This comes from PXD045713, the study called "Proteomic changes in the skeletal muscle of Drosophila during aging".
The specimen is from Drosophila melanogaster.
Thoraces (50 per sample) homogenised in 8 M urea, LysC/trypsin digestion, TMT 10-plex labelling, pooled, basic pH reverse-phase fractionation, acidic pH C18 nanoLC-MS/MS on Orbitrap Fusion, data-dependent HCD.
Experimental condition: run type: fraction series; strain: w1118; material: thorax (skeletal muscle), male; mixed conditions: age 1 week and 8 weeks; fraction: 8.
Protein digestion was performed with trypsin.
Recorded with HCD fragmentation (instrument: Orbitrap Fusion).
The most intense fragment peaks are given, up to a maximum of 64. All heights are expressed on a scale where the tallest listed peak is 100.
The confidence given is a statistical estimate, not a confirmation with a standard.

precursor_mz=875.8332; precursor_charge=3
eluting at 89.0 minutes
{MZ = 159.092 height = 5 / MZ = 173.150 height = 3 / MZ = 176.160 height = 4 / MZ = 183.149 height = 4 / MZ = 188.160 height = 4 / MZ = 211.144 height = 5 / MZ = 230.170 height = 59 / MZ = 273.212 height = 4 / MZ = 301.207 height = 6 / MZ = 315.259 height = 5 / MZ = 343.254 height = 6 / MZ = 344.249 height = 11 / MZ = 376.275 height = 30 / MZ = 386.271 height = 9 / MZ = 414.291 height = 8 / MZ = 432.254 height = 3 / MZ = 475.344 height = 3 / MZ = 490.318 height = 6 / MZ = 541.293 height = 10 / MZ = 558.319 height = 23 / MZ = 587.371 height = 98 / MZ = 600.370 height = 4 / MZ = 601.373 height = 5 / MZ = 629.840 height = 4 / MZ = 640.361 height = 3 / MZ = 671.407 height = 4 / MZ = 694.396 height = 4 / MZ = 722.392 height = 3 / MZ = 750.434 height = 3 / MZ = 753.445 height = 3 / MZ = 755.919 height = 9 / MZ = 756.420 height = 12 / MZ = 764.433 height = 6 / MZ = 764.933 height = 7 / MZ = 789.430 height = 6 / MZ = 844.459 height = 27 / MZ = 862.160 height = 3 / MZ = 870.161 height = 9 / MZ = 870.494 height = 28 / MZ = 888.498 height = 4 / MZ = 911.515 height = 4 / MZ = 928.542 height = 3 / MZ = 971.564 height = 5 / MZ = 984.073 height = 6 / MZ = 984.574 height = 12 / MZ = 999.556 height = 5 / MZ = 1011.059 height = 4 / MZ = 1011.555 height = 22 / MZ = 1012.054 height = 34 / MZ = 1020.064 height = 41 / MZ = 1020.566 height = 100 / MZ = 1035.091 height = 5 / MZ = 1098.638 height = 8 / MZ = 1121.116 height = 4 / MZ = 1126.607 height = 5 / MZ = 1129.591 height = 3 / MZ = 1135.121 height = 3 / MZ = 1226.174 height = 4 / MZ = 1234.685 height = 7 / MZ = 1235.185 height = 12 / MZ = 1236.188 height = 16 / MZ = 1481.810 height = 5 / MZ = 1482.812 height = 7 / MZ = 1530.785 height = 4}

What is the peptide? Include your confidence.
(+229.16)-RGDVLSAWSGIRPLVSDPNK(+229.16) [99%]

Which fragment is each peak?
587.371: y3, 230.170: whole tag, 1020.064: b17^2+, 1012.054: b17-17^2+ isotope, 376.275: y1, 870.494: y6-18, 558.319: b3, 1011.555: b17-17^2+, 756.420: b12-17^2+ isotope, 541.293: b3-17, 386.271: b1, 870.161: prec-17^3+, 755.919: b12-17^2+, 1098.638: y8, 764.933: b12^2+ isotope, 490.318: y2, 764.433: b12^2+, 789.430: y5, 159.092: imm W, 211.144: PL internal, 629.840: b10^2+, 911.515: b7-17, 888.498: y6, 183.149: PL-28 internal, 1011.059: b17-18^2+, 928.542: b7, 640.361: b4-17, 753.445: b5-17

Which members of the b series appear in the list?
b1, b3, b7, b10, b12 and b17.

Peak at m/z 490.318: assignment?
Ion: y2. m/z: 490.318. Corresponds to the last 2 residues (NK), charge 1+.